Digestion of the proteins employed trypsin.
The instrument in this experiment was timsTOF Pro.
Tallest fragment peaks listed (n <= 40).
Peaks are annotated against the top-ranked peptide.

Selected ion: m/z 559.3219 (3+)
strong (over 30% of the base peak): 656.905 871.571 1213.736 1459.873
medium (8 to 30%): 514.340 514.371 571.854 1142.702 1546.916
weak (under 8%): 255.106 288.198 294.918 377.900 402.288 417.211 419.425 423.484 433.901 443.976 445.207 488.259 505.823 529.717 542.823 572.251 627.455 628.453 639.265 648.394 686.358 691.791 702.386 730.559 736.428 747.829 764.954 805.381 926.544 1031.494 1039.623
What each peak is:
288.198	y2 +IR
514.371	y4 +LL
627.455	y5 +L
871.571	y7 +PF
514.340	y8^2 +R
1142.702	y9 +D
571.854	y9^2
1213.736	y10 +A
656.905	y11^2 +V
1459.873	y12 +F
1546.916	y13 +S
805.381	b7
505.823	y8-NH3^2
648.394	y11-NH3^2
764.954	y13-H2O^2
445.207	b4-H2O
1031.494	b9-H2O
686.358	b12-NH3^2
Assignment: ESFVADRPFLLLIR 99%
Precursor error: -1.1 ppm; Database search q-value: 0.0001; Precursor neutral mass: 1674.944 Da